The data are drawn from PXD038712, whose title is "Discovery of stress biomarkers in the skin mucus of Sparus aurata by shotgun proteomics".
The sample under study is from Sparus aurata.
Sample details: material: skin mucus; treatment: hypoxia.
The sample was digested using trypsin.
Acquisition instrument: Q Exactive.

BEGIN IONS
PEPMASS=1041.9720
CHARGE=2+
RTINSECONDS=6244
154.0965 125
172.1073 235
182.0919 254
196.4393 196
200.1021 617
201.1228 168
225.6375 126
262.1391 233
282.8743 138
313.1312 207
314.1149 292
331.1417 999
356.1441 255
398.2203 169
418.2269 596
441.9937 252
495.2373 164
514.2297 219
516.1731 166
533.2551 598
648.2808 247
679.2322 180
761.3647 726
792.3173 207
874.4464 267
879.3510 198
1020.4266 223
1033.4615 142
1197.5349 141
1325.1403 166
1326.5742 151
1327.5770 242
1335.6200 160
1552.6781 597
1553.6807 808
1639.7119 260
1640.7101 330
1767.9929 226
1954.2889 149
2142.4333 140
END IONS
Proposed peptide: QAMLSPEEC(+57.02)YILDN(+0.98)GVDK (firm)
Elemental formula: C88H139N21O33S2; Monoisotopic mass: 2081.9286 Da; Mass error: +0.4 ppm; Explained intensity: 79%; Bonds covered: 12 of 17; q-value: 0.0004; Precursor neutral mass: 2081.929 Da; Residues whose order the peaks leave open: Q1-A2, P6-E7, C9-Y10, G15-V16, D17-K18
Annotated peaks:
| m/z | ion |
|---|---|
| 172.1073 | a2 |
| 182.0919 | b2-H2O |
| 200.1021 | b2 |
| 201.1228 | internal LS |
| 262.1391 | y2 |
| 313.1312 | b3-H2O |
| 314.1149 | b3-NH3 |
| 331.1417 | b3 |
| 356.1441 | internal PEE |
| 418.2269 | y4 |
| 514.2297 | b5-NH3 |
| 516.1731 | internal PEEC(+57.02) |
| 533.2551 | y5 |
| 648.2808 | y6 |
| 679.2322 | internal PEEC(+57.02)Y |
| 761.3647 | y7 |
| 792.3173 | internal PEEC(+57.02)YI |
| 874.4464 | y8 |
| 1033.4615 | prec-NH3 2+ |
| 1197.5349 | y10 |
| 1326.5742 | y11 |
| 1327.5770 | y11 iso1 |
| 1552.6781 | y13 |
| 1553.6807 | y13 iso1 |
| 1639.7119 | y14 |
| 1640.7101 | y14 iso1 |